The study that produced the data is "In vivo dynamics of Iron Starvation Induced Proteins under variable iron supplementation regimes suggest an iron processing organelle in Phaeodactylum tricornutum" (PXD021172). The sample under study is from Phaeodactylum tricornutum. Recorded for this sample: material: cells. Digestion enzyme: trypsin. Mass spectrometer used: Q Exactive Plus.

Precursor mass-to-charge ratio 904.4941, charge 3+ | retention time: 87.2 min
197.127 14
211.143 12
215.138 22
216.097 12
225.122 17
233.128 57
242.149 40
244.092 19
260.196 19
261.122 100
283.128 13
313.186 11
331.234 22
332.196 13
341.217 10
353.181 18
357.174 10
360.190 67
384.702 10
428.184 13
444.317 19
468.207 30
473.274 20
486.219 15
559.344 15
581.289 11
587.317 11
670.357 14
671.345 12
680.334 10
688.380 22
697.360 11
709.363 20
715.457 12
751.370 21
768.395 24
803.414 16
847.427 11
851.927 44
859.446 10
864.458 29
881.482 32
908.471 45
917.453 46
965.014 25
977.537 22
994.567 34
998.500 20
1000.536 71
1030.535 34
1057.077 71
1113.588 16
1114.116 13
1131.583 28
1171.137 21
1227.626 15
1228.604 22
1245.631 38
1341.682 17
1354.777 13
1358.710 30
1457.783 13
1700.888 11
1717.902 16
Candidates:
  LQVNNQALIPYVLNTLNDEDLALK [almost certain]
PTMs: none; Elemental formula: C121H199N31O39; Backbone bonds with an ion: 18 of 23; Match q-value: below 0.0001; Organism: Phaeodactylum tricornutum; Order not shown by the fragments: L1-Q2, N4-Q6, P10-Y11, L23-K24
Identified fragments:
261.122 PY internal
360.190 PYV internal
233.128 PY-CO internal
917.453 y8+
242.149 b2+
1245.631 y11+
994.567 b9+
1030.535 y9+
881.482 b8+
1358.710 y12+
864.458 b8-NH3+
1131.583 y10+
768.395 b7+
215.138 TL internal
977.537 b9-NH3+
1228.604 y11-NH3+
688.380 y6+
331.234 y3+
751.370 b7-NH3+
473.274 IPYV internal
444.317 y4+
260.196 y2+
1341.682 y12-NH3+
225.122 b2-NH3+
1113.588 y10-H2O+
1717.902 y15+
803.414 y7+
559.344 y5+
1227.626 y11-H2O+
197.127 TL-H2O internal
1457.783 y13+
671.345 y12-NH3++
211.143 IP internal
216.097 NT internal
697.360 b6+
1700.888 y15-NH3+
587.317 PYVLN internal
313.186 QAL internal
680.334 b6-NH3+
859.446 y15++
341.217 b3+